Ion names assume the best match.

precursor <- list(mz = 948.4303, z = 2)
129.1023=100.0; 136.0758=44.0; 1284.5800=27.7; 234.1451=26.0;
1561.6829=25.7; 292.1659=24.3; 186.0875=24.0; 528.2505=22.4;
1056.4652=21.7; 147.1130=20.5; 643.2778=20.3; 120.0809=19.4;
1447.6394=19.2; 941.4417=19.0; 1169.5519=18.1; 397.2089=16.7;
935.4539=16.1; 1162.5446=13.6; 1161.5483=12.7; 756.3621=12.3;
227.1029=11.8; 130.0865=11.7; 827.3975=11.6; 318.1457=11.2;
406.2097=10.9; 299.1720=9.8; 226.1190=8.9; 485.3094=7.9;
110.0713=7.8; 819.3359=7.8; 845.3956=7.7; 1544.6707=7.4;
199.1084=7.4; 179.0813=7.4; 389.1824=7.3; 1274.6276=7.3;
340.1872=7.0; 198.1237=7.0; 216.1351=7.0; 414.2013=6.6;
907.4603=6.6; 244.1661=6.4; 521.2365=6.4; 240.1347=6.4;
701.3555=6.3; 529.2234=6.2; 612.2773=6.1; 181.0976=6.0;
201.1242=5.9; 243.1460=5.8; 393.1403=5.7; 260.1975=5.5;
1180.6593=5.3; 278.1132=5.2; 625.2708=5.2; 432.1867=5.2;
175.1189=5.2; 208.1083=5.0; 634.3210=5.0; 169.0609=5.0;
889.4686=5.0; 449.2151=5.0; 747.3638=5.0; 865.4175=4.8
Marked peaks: 147.1130 = y1 +K | 234.1451 = y2 +S | 397.2089 = y3 +Y | 528.2505 = y4 +M | 643.2778 = y5 +D | 756.3621 = y6 +L | 827.3975 = y7 +A | 414.2013 = y7++ | 941.4417 = y8 +N | 1056.4652 = y9 +D | 1169.5519 = y10 +L | 1284.5800 = y11 +D | 1447.6394 = y12 +Y | 1561.6829 = y13 +N | 845.3956 = y14++ +K | 129.1023 = y1-H2O | 130.0865 = y1-NH3 | 216.1351 = y2-H2O | 625.2708 = y5-H2O | 1544.6707 = y13-NH3 | 186.0875 = internal-NA | 243.1460 = internal-KN | 278.1132 = internal-NY | 299.1720 = internal-NAL | 393.1403 = internal-NYD | 406.2097 = internal-KNY | 521.2365 = internal-KNYD | 136.0758 = immonium Y
Matches: {"[+42.0106]-YKNYDLDNALDMYSK as its M+1 isotope": "fairly confident"}
PTMs: acetylation on the N-terminus; Calculated mass: 1893.8455 Da; Precursor neutral mass: 1894.846 Da (M+1 peak)

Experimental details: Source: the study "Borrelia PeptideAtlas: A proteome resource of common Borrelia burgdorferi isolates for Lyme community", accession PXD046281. organism=Borreliella burgdorferi. Conditions of this sample: run type: fraction series; strain: B31-5A4; extract: total proteome, high pH reversed-phase fractionation; fraction: fraction 13.